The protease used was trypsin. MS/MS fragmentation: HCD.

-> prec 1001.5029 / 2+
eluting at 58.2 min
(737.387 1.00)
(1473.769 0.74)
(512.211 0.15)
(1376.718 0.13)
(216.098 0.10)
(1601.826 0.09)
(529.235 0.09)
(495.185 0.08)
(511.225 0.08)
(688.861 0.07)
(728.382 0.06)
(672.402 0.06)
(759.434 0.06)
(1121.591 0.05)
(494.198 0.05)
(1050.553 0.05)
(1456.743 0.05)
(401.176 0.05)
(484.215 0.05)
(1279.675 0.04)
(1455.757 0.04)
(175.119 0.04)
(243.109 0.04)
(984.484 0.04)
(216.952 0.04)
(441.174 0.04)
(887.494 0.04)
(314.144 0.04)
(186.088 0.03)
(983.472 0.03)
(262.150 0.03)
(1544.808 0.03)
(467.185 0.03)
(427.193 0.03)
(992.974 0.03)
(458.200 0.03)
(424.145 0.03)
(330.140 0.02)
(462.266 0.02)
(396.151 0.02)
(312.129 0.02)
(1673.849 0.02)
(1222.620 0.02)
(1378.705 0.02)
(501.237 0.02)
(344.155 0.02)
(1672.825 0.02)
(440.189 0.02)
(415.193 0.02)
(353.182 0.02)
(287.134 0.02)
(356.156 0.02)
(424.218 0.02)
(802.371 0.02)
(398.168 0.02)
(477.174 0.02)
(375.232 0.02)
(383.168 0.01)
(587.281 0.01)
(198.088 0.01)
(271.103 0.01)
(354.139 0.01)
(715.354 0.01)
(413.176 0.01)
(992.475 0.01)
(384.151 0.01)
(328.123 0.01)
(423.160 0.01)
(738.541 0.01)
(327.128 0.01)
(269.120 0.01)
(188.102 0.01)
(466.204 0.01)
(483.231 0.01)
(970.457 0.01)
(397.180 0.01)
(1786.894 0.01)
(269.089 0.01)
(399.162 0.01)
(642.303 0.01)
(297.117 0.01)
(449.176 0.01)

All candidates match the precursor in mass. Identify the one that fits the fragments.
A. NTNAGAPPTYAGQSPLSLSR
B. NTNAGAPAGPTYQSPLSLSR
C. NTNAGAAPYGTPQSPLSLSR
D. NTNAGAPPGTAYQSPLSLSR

Candidate D, NTNAGAPPGTAYQSPLSLSR. Totals of matched b and y ions: 20 for A, 20 for B, 17 for C and 22 for D.

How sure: very strong, 99%
Fragment matches:
175.119,y1
186.088,int NA
188.102,a2
198.088,b2-18
216.098,b2
243.109,int NAG
262.150,y2
287.134,int TNA
312.129,b3-18
314.144,int NAGA
330.140,b3
344.155,int TNAG
353.182,int PPGT
375.232,y3
383.168,b4-18
384.151,b4-17
401.176,b4
424.218,int PPGTA
440.189,b5-18
441.174,b5-17
458.200,b5
462.266,y4
501.237,a6
511.225,b6-18
512.211,b6-17
529.235,b6
587.281,int PPGTAY
672.402,y6
688.861,y13^2+
728.382,y14-18^2+
737.387,y14^2+
759.434,y7
887.494,y8
1050.553,y9
1121.591,y10
1279.675,y12
1376.718,y13
1455.757,y14-18
1456.743,y14-17
1473.769,y14
1544.808,y15
1601.826,y16
1786.894,y18